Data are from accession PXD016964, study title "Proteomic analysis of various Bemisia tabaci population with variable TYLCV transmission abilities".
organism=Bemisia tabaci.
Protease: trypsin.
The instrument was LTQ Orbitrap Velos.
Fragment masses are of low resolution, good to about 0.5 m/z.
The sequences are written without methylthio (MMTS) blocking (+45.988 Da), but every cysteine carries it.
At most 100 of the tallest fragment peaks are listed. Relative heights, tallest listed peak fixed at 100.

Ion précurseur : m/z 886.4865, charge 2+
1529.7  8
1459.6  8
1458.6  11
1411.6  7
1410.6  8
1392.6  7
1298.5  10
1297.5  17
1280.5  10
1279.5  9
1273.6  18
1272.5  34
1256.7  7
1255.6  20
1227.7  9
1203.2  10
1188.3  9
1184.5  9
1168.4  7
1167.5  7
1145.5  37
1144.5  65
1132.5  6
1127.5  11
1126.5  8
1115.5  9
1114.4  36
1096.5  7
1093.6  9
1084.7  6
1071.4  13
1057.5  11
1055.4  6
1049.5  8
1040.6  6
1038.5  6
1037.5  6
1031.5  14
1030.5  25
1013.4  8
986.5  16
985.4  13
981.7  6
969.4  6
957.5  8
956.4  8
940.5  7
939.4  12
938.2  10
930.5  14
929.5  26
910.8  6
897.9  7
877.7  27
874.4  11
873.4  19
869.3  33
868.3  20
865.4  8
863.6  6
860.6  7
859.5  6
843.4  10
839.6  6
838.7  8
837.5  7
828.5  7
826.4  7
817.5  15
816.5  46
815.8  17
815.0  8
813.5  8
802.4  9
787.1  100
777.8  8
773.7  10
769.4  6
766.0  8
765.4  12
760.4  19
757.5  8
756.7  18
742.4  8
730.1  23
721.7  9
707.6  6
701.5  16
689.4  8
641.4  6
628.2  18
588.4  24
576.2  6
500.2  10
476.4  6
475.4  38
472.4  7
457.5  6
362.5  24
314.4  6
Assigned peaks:
475.4 → y4
588.4 → y5 +I
701.5 → y6 +L
816.5 → y7 +D
929.5 → y8 +I
1030.5 → y9 +T
1144.5 → y10 +N
1272.5 → y11 +Q
1458.6 → y12 +W
730.1 → y12^2+
1529.7 → y13 +A
765.4 → y13^2+
500.2 → b4
628.2 → b5 +Q
742.4 → b6 +N
843.4 → b7 +T
956.4 → b8 +I
1071.4 → b9 +D
1184.5 → b10 +L
1297.5 → b11 +I
1410.6 → b12 +L
1126.5 → y10-18
1255.6 → y11-17
826.4 → b7-17
939.4 → b8-17
1167.5 → b10-17
1279.5 → b11-18
1392.6 → b12-18
877.7 → precursor-18^2+
476.4 → y4 isotope
817.5 → y7 isotope
930.5 → y8 isotope
940.5 → b8-17 isotope
1031.5 → y9 isotope
1145.5 → y10 isotope
1256.7 → y11-17 isotope
1273.6 → y11 isotope
1298.5 → b11 isotope
1411.6 → b12 isotope
1459.6 → y12 isotope
Sequence: IEAWQNTIDLILSQK
How sure: 99%
PTMs: none; Calculated mass: 1770.9516 Da; Intensity explained: 49%; Cleavages seen: 11 of 14; Measured neutral mass: 1770.958 Da